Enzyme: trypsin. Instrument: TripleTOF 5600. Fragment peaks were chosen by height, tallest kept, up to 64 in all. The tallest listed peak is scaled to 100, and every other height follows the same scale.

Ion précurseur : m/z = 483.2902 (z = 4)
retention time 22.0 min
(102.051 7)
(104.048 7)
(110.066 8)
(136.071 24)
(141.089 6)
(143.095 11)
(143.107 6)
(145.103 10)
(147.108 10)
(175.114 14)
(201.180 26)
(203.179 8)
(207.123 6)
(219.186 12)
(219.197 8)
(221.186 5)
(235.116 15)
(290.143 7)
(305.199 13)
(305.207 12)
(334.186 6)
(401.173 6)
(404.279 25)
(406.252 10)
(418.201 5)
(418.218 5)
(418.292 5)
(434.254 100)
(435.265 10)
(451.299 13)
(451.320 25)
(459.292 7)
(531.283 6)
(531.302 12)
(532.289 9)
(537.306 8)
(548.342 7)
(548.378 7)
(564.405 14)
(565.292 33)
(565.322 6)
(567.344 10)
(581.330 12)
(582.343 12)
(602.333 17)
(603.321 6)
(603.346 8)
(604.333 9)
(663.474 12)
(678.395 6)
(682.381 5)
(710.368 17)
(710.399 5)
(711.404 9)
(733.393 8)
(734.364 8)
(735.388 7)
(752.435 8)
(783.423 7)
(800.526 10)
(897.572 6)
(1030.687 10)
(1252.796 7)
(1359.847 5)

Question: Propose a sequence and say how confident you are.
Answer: [iTRAQ8plex]-EMIAGLNPHVIK[iTRAQ8plex], 99%

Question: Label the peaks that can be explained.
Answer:
* 434.254 = b1
* 565.292 = b2
* 451.320 = y1
* 564.405 = y2
* 663.474 = y3
* 406.252 = a1
* 800.526 = y4
* 537.306 = a2
* 334.186 = internal PHV
* 897.572 = y5

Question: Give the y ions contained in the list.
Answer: y1, y2, y3, y4 and y5.

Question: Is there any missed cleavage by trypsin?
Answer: None were missed.